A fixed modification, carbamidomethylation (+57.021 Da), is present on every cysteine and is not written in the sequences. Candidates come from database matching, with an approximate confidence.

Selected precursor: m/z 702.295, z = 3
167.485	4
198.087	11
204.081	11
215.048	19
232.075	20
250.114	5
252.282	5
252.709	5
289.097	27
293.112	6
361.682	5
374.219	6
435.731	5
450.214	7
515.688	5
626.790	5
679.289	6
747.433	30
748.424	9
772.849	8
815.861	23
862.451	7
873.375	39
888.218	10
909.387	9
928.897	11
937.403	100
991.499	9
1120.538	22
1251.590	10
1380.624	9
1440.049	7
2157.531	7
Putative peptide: ACGADSYEMEEDGVRKCK
How sure: 99%
Modified residues: only the fixed ones
Bonds covered: 10 of 17
From protein: Epidermal growth factor receptor (EGFR, P00533)
Observed mass: 2103.863 Da
Order not shown by the fragments: A1-C2, S6-Y7, G13-K18
Peak assignments:
747.433,y6
374.219,y6(2+)
862.451,y7
991.499,y8
1120.538,y9
1251.590,y10
1380.624,y11
815.861,y13(2+)
873.375,y14(2+)
937.403,y16(2+)
232.075,b2
289.097,b3
928.897,y16-NH3(2+)
204.081,a2
293.112,int YE

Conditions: The sample comes from Homo sapiens. Sample details: material: cells; treatment: EGF; extract: EGFR immunoprecipitate; method: AP-MS, Q Exactive. Proteins were digested with trypsin. Note that fragmentation was by HCD.